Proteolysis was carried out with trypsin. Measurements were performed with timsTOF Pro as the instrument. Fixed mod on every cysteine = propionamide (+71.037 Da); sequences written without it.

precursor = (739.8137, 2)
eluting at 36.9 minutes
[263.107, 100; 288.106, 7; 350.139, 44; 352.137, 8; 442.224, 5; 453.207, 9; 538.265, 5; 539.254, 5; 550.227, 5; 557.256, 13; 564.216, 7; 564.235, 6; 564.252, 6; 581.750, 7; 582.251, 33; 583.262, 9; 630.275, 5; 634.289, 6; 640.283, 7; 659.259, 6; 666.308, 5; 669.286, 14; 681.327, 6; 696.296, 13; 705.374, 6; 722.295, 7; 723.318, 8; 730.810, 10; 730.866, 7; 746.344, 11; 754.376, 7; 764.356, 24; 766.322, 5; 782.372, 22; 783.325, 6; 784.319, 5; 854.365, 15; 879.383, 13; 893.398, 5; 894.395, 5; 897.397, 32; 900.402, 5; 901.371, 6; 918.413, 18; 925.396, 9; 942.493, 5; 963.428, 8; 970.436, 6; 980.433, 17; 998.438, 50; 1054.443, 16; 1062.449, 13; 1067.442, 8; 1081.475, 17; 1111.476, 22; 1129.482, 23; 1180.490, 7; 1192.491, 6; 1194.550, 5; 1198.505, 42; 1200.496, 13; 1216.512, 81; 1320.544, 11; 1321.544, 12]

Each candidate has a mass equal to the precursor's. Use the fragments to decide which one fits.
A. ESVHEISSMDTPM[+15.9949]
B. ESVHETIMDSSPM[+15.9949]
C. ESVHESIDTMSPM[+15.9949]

C, ESVHESIDTMSPM[+15.9949]. Match counts for b and y ions: 5 for A, 6 for B and 10 for C.

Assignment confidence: 85%
Close rivals: ESVHESIDTMSP[+15.9949]M 10%
Assignments for the leading candidate: 263.107 y2; 350.139 y3; 453.207 b4; 564.216 y5-H2O; 564.235 b5-H2O; 582.251 b5; 669.286 b6; 730.810 p-H2O^2+; 746.344 y7-CH4SO; 754.376 a7; 764.356 b7-H2O; 782.372 b7; 879.383 b8-H2O; 897.397 b8; 980.433 b9-H2O; 998.438 b9; 1111.476 b10-H2O; 1129.482 b10; 1198.505 b11-H2O; 1216.512 b11